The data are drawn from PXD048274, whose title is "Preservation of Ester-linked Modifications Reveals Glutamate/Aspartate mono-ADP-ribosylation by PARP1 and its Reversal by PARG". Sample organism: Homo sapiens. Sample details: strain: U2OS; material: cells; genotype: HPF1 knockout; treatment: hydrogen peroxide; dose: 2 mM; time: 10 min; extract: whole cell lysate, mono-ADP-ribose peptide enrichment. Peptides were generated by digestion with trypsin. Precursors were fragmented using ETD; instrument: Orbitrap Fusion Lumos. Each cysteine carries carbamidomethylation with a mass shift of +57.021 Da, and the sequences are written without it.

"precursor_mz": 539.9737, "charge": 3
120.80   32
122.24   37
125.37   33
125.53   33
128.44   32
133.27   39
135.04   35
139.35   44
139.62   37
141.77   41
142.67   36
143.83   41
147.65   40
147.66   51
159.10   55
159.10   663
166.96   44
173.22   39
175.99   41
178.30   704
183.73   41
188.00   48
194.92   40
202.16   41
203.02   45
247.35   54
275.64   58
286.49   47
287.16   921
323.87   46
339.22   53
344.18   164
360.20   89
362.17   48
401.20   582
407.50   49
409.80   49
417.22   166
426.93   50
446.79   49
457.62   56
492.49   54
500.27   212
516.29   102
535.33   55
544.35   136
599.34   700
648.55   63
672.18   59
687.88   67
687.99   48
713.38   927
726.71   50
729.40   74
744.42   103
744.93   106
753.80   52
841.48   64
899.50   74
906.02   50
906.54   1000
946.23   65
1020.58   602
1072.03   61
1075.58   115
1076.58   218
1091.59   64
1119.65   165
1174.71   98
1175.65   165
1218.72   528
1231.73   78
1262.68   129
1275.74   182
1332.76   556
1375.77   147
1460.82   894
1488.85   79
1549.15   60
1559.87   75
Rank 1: NLLSVAYKNVVGGQR, 99%
Mods: none; Chemical formula: C71H120N22O21; Theoretical neutral mass: 1616.8998 Da; Precursor error: -0.4 ppm; Bond coverage: 11 of 14; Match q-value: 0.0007; Source protein: 14-3-3 protein sigma (SFN, P31947); Protein positions: 42-56; Species: Homo sapiens; Precursor neutral mass: 1616.899 Da
Fragment matches: 360.20 [y3], 417.22 [y4], 516.29 [y5], 729.40 [y7], 1091.59 [y10], 159.10 [z1], 287.16 [z2], 344.18 [z3], 401.20 [z4], 500.27 [z5], 599.34 [z6], 713.38 [z7], 841.48 [z8], 1075.58 [z10], 687.88 [z13++], 744.42 [z14++], 544.35 [c5], 906.54 [c8], 1020.58 [c9], 1119.65 [c10], 1218.72 [c11], 1275.74 [c12], 1332.76 [c13], 1460.82 [c14], 1076.58 [z10+H], 1175.65 [z11+H], 1262.68 [z12+H], 1375.77 [z13+H], 1488.85 [z14+H], 744.93 [z14++ 13C]